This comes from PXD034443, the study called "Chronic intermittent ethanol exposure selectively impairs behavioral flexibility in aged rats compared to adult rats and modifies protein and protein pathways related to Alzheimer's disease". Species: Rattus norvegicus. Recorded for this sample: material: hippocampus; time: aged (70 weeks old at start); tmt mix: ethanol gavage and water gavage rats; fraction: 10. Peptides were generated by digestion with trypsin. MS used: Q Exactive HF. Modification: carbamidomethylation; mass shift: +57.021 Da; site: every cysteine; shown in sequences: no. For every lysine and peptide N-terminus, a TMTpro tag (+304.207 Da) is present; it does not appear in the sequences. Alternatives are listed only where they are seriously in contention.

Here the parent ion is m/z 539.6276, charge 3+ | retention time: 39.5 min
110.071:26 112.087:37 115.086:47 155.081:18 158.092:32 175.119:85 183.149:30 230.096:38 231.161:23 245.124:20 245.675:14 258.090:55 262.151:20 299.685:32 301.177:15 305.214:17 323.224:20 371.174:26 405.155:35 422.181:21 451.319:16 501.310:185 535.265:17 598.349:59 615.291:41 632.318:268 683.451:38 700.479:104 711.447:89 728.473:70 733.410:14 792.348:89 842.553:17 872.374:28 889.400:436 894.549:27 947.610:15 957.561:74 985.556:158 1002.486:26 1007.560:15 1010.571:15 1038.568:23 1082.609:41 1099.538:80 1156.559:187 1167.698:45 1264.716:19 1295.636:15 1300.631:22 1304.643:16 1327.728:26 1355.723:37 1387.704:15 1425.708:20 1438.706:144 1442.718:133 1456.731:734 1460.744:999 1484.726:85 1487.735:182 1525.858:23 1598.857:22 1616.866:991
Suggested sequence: RGPLPCPLCSR
Chance of being right: 0.99
Formula: C62[13C]7H118N20[15N]2O18S2
Bond coverage: 10 of 10
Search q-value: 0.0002
Stretches of unproven order: none
Identified fragments: 175.119 is y1, 262.151 is y2, 422.181 is y3, 535.265 is y4, 632.318 is y5, 792.348 is y6, 889.400 is y7, 1002.486 is y8, 1099.538 is y9, 1156.559 is y10, 231.161 is b1(2+), 728.473 is b4, 985.556 is b6, 1082.609 is b7, 598.349 is b8(2+), 1355.723 is b9, 158.092 is y1-NH3, 245.124 is y2-NH3, 405.155 is y3-NH3, 615.291 is y5-NH3, 872.374 is y7-NH3, 501.310 is b2-NH3, 299.685 is b3-NH3(2+), 711.447 is b4-NH3, 700.479 is a4, 957.561 is a6, 1327.728 is a9, 1616.866 is p, 371.174 is int. LPC, 112.087 is imm. R-NH3, 305.214 is whole tag